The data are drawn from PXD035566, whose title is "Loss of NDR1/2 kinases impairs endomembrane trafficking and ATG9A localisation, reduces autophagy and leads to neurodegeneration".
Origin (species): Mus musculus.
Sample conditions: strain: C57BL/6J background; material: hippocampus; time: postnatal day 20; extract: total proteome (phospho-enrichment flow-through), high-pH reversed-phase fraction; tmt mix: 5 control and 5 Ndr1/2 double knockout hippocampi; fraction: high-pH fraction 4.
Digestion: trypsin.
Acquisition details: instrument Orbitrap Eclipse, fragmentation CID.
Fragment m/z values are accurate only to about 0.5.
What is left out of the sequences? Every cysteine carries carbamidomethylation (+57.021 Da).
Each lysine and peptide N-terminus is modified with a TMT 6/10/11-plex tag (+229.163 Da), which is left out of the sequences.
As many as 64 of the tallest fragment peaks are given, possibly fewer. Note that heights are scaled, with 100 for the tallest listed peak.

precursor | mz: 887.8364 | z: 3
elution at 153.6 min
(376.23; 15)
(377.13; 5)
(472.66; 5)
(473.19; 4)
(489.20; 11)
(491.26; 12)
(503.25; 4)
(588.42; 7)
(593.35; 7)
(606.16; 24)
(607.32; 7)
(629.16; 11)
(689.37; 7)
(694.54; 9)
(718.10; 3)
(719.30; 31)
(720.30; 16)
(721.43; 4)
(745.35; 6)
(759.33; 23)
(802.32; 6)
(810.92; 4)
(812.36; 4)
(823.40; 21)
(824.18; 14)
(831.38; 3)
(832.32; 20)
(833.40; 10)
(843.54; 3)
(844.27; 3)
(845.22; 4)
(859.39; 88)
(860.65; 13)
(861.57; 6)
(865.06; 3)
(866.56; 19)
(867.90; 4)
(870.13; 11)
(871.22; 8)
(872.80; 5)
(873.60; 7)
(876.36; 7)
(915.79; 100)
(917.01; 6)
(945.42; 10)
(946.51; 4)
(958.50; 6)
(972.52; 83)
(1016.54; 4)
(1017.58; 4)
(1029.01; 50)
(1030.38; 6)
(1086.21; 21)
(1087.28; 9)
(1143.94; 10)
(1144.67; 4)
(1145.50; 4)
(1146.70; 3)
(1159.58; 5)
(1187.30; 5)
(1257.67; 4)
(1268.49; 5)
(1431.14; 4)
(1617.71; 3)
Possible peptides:
1. KIEDLGAAMEEALILDN(+0.98)K (0.99)
Modified residues: deamidation on N17
Chemical formula: C109[13C]12H204N23[15N]3O37S
Theoretical neutral mass: 2660.4915 Da
Intensity explained: 70%
Bond coverage: 10 of 17
Protein: Spectrin alpha chain, non-erythrocytic 1 (Sptan1, P16546)
Residues: 2264-2281
Taxon: Mus musculus
Fragment ions:
376.23 → y1
377.13 → y1 isotope
472.66 → b4(2+)
491.26 → y2
593.35 → b7(2+)
606.16 → y3
607.32 → y3 isotope
694.54 → b9(2+) or y10-18(2+)
719.30 → y4
720.30 → y4 isotope
759.33 → b10(2+)
812.36 → b3-17
823.40 → b11(2+)
832.32 → y5
833.40 → y5 isotope
859.39 → y14(2+) or b12(2+)
915.79 → b13(2+)
945.42 → y6
946.51 → y6 isotope
972.52 → b14(2+) or y16-18(2+)
1016.54 → y7
1029.01 → b15(2+)
1086.21 → b16(2+)
1143.94 → b17(2+)